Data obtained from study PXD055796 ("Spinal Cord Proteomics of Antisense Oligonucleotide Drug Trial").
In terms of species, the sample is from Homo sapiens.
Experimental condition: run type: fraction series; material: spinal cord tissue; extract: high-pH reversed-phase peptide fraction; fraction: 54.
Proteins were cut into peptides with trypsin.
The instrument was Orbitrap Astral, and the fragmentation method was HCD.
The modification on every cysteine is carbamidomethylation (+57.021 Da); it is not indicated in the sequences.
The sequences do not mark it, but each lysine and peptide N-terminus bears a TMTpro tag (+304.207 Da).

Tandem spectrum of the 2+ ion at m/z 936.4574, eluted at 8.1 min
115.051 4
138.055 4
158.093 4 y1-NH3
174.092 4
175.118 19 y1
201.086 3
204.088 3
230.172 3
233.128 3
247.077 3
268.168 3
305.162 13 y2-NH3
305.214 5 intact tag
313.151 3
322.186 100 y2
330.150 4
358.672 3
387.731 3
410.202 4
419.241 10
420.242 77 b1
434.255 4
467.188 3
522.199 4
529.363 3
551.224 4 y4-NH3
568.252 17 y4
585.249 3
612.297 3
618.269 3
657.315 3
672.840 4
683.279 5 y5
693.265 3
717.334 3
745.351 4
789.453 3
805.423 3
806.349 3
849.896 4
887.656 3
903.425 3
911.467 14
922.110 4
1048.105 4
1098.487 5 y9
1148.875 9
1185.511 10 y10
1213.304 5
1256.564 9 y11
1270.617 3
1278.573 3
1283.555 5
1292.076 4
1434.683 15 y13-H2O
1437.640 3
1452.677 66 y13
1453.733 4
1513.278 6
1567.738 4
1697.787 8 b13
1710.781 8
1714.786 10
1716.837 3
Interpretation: DPVASTSNLDMDFR [99%]
Mods: only the fixed ones; Precursor mass error: -2.8 ppm; Explained intensity: 64%; Cleavages seen: 8 of 13; Protein's organism: Homo sapiens; Observed mass: 1870.900 Da; Residues the ladder does not order: P2-V3, T6-L9, M11-D12